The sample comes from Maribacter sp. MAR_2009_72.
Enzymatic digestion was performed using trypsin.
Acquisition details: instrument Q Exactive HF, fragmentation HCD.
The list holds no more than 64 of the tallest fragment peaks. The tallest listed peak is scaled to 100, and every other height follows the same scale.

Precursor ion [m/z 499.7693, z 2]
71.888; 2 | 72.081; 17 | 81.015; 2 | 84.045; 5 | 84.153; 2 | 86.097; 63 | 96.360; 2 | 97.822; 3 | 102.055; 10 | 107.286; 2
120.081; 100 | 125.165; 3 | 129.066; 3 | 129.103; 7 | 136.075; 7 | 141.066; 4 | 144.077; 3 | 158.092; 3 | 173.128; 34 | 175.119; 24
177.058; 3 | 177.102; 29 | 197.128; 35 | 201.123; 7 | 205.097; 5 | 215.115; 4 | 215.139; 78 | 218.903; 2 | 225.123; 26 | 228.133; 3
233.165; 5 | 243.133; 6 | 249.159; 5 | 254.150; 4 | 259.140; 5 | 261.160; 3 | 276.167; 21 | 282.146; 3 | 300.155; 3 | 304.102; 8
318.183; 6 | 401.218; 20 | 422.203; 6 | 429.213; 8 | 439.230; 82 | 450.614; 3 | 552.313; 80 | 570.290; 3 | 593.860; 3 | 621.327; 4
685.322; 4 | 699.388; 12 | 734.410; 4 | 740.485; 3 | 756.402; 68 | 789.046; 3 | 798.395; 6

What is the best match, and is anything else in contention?
- ELGFIYTR 99%

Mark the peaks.
immonium F: 120.081
y3: 439.230
y4: 552.313
a2: 215.139
y6: 756.402
immonium L/I: 86.097
internal GF-CO: 177.102
b2-H2O: 225.123
y1: 175.119
y2: 276.167
y5: 699.388
a1: 102.055
b4-H2O: 429.213
immonium Y: 136.075
b2: 243.133
y3-NH3: 422.203
internal LGF: 318.183
internal GF: 205.097
internal FI-CO: 233.165
y2-NH3: 259.140
immonium E-H2O: 84.045
b3: 300.155
b3-H2O: 282.146
y1-NH3: 158.092
internal FI: 261.160

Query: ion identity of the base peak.
The peak at m/z 120.081 belongs to immonium F, i.e. the immonium ion of phenylalanine.

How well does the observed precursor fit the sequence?
With a calculated m/z of 499.7689, the error comes to +0.8 ppm.